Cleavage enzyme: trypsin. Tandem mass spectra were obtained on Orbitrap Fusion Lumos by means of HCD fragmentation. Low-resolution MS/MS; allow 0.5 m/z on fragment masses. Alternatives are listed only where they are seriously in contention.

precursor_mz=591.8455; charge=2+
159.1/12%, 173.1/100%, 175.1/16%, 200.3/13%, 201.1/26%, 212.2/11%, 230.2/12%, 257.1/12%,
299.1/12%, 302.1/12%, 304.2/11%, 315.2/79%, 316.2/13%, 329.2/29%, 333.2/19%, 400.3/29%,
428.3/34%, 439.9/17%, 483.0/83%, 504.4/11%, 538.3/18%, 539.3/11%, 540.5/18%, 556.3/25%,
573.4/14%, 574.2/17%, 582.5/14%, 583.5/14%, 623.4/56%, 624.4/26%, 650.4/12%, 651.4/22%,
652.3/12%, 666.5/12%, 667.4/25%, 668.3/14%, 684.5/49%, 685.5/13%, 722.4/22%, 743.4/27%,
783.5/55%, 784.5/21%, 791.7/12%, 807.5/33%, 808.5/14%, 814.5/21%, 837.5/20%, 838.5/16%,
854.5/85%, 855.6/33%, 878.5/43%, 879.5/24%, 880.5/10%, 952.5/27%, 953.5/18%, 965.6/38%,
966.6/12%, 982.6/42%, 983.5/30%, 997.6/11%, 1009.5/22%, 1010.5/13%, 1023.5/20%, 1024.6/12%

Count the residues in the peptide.
The peptide has 11 residues.

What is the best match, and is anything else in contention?
- SIQAVQQLPAK (0.99)

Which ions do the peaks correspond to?
a2 173.1 | b2 201.1 | y3 315.2 | b3 329.2 | b4 400.3 | y4 428.3 | y5 556.3 | y6-NH3 667.4 | y6-NH3 13C 668.3 | y6 684.5 | y6 13C 685.5 | y7 783.5 | y7 13C 784.5 | y8-NH3 837.5 | y8 854.5 | y8 13C 855.6 | b9 965.6 | b9 13C 966.6 | y9 982.6 | y9 13C 983.5

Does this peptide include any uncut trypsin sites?
It has none.

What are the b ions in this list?
b2, b3, b4 and b9.

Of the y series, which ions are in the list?
y3, y4, y5, y6, y7, y8 and y9.

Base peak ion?
The signal at m/z 173.1 corresponds to a2, namely the first 2 residues (SI), charge 1+, minus CO.